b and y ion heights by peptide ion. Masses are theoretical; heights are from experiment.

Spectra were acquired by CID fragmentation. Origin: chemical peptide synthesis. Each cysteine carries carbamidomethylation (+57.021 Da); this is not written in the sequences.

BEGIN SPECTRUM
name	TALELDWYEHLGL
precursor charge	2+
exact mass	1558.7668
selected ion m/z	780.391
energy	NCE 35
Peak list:
286.1761 1 [b3]
302.2074 2 [y3]
415.2187 4 [b4]
439.2664 5 [y4]
516.7429 3 [y8 2+]
528.3028 3 [b5]
568.3090 5 [y5]
573.2849 2 [y9 2+]
629.7906 14 [b10 2+]
637.8062 4 [y10 2+]
643.3297 6 [b6]
686.3326 15 [b11 2+]
694.3483 11 [y11 2+]
714.8433 100 [b12 2+]
731.3723 12 [y6]
829.4091 5 [b7]
917.4516 9 [y7]
992.4724 3 [b8]
1032.4785 12 [y8]
1121.5150 4 [b9]
1145.5626 8 [y9]
1258.5739 4 [b10]
1274.6052 4 [y10]
1371.6580 2 [b11]
1387.6892 1 [y11]
1428.6794 1 [b12]
END SPECTRUM

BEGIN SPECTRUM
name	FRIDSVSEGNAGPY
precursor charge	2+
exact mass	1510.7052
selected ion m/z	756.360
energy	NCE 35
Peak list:
279.1339 56 [y2]
304.1768 2 [b2]
336.1554 34 [y3]
403.2138 1 [b7 2+]
407.1925 12 [y4]
417.2609 8 [b3]
467.7351 1 [b8 2+]
496.2458 2 [b9 2+]
521.2354 6 [y5]
532.2878 12 [b4]
578.2569 67 [y6]
588.7858 4 [b11 2+]
617.2966 11 [b12 2+]
619.3198 8 [b5]
665.8229 100 [b13 2+]
682.8257 2 [y13 2+]
707.2995 19 [y7]
718.3882 86 [b6]
794.3315 61 [y8]
805.4203 23 [b7]
893.4000 7 [y9]
934.4629 48 [b8]
980.4319 8 [y10]
991.4843 12 [b9]
1095.4589 9 [y11]
1105.5272 36 [b10]
1176.5643 77 [b11]
1208.5430 2 [y12]
1233.5858 97 [b12]
1330.6385 1 [b13]
END SPECTRUM

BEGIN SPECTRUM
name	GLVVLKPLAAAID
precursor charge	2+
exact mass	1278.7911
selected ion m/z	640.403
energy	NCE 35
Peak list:
247.1288 7 [y2]
270.1812 2 [b3]
318.1660 3 [y3]
369.2496 5 [b4]
389.2031 2 [y4]
460.2402 2 [y5]
481.8235 9 [b10 2+]
482.3337 20 [b5]
505.8159 2 [y10 2+]
517.3420 100 [b11 2+]
555.3501 1 [y11 2+]
573.3243 4 [y6]
573.8841 98 [b12 2+]
610.4286 15 [b6]
611.8921 14 [y12 2+]
670.3770 7 [y7]
798.4720 8 [y8]
820.5655 3 [b8]
891.6026 5 [b9]
911.5560 9 [y9]
962.6397 14 [b10]
1010.6245 2 [y10]
1033.6769 56 [b11]
END SPECTRUM

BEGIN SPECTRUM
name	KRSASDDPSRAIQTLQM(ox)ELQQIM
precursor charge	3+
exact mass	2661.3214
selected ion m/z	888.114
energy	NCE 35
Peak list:
391.2010 4 [y3]
519.2595 4 [y4]
586.2944 8 [b11 2+]
642.8364 35 [b12 2+]
645.3315 31 [b6]
706.8657 31 [b13 2+]
757.3895 15 [b14 2+]
760.3584 96 [b7]
761.3862 35 [y6]
813.9315 54 [b15 2+]
857.4112 12 [b8]
859.9500 15 [y14 2+]
877.9608 19 [b16 2+]
944.4432 4 [b9]
951.9924 100 [y16 2+]
1009.5059 15 [y17 2+]
1015.9998 19 [b18 2+]
1036.4802 12 [y8]
1072.5419 77 [b19 2+]
1100.5443 4 [b10]
1110.5354 4 [y19 2+]
1136.5712 81 [b20 2+]
1149.5642 4 [y9]
1200.6005 69 [b21 2+]
1250.6119 12 [y10]
1257.1425 8 [b22 2+]
1267.6205 8 [y22 2+]
1378.6705 4 [y11]
1513.7717 4 [b14]
END SPECTRUM

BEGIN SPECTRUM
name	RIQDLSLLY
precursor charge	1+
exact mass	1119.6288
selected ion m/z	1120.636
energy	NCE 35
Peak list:
398.2510 6 [b3]
495.2813 1 [y4]
513.2780 100 [b4]
608.3654 2 [y5]
626.3621 10 [b5]
713.3940 7 [b6]
826.4781 16 [b7]
939.5622 54 [b8]
END SPECTRUM

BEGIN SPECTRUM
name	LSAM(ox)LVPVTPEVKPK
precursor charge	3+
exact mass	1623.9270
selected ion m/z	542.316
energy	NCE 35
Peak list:
201.1234 7 [b2]
244.1656 2 [y2]
349.2158 100 [y6 2+]
372.2605 2 [y3]
399.7396 30 [y7 2+]
419.1959 6 [b4]
471.3289 8 [y4]
497.8002 46 [y9 2+]
532.2800 8 [b5]
547.3344 2 [y10 2+]
600.3715 7 [y5]
603.8765 15 [y11 2+]
631.3484 38 [b6]
677.3942 26 [y12 2+]
697.4243 80 [y6]
712.9127 96 [y13 2+]
728.4011 6 [b7]
739.9180 2 [b14 2+]
756.4287 54 [y14 2+]
798.4720 14 [y7]
827.4695 23 [b8]
897.5404 2 [y8]
928.5172 18 [b9]
994.5931 17 [y9]
END SPECTRUM